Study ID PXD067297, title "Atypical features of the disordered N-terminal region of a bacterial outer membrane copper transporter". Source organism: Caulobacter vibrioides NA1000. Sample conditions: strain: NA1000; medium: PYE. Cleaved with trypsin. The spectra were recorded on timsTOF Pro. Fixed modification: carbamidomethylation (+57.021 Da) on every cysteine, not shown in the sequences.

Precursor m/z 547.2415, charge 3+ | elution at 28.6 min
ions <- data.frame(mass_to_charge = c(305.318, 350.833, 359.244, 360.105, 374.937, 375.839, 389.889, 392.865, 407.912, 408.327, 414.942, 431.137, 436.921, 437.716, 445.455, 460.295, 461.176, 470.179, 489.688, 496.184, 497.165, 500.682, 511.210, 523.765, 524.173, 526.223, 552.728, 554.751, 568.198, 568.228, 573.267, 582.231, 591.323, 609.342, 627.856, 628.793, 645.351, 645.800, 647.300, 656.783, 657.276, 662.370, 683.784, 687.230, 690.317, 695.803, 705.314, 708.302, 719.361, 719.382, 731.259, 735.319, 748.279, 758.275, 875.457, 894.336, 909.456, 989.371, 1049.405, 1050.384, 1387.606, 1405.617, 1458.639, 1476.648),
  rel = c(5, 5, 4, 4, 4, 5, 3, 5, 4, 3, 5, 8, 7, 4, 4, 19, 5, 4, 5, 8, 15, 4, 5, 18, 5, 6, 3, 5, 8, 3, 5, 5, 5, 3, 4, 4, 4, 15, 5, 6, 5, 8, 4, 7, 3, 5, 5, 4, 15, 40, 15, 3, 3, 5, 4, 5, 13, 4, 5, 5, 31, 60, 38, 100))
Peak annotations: 359.244: y3; 460.295: y4; 591.323: y5; 662.370: y6; 719.382: y7; 909.456: y8; 523.765: y9++; 645.800: y11++; 1405.617: y12; 1476.648: y13; 731.259: b6; 461.176: b7++; 489.688: b8++; 1049.405: b9; 645.351: y6-NH3; 1387.606: y12-H2O; 1458.639: y13-H2O; 360.105: DED internal; 497.165: DEDH internal
Best candidate: YADEDHW(kyn)GAMTALR, 90%
Chemical formula: C70H102N20O24S | Calculated mass: 1638.7097 Da | Mass error: -4.3 ppm | Explained intensity: 64% | Bonds covered: 10 of 13 | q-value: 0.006 | Protein match: TonB-dependent receptor (CCNA_01859, A0A0H3C8C8) | Location: 325-338 | Organism: Caulobacter vibrioides